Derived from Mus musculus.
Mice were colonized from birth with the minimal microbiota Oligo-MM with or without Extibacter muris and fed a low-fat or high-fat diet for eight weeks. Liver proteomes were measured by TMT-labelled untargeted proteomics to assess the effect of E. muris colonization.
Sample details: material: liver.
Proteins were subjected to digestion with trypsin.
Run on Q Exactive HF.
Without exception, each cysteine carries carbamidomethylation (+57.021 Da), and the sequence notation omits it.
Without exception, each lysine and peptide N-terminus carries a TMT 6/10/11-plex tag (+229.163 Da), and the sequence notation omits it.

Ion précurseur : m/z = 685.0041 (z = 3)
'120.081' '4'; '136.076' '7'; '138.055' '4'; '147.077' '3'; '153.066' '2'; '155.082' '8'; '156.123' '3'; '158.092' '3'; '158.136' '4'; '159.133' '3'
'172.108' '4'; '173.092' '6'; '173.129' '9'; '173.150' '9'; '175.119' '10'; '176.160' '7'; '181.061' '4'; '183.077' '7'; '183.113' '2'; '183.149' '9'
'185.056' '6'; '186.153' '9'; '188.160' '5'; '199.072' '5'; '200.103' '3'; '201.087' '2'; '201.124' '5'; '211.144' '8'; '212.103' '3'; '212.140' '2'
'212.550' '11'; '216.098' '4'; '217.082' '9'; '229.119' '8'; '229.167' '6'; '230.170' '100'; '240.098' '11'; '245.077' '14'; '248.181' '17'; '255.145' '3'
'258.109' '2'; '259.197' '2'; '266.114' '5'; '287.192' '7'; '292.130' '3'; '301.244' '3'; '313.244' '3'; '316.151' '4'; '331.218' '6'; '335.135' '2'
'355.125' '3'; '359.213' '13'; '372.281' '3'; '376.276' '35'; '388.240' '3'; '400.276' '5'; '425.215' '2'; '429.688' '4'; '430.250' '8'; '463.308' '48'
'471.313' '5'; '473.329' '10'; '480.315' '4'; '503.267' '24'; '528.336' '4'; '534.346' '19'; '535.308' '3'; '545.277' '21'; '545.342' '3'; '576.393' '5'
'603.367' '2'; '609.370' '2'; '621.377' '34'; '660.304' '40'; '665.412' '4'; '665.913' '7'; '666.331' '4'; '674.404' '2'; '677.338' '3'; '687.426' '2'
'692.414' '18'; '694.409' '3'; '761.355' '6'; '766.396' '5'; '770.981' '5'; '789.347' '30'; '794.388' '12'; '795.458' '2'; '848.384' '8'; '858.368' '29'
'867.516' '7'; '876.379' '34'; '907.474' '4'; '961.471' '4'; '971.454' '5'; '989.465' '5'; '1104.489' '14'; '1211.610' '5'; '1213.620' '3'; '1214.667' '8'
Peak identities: 376.276: y1 +K; 463.308: y2 +S; 534.346: y3 +A; 621.377: y4 +S; 692.414: y5 +A; 359.213: b1 +E; 430.250: b2 +A; 545.277: b3 +D; 660.304: b4 +D; 789.347: b5 +E; 876.379: b6 +S; 989.465: b7 +L; 1104.489: b8 +D; 603.367: y4-H2O; 674.404: y5-H2O; 858.368: b6-H2O; 971.454: b7-H2O; 331.218: a1; 761.355: a5; 848.384: a6; 961.471: a7; 172.108: QA-CO internal; 173.129: SL-CO internal; 183.113: SL-H2O internal; 199.072: ES-H2O internal; 200.103: QA internal; 201.124: SL internal; 217.082: ES internal; 229.119: LD internal; 240.098: EQ-H2O internal; 245.077: DE internal; 258.109: EQ internal; 316.151: SLD internal; 230.170: whole tag
Candidate: EADDESLDEQASASK 0.99
Modified residues: only the fixed ones | Protein match: Cdc42 effector protein 4 (Cdc42ep4, Q9JM96) | Protein positions: 59-73 | Order not fixed by the main ion series: E9-Q10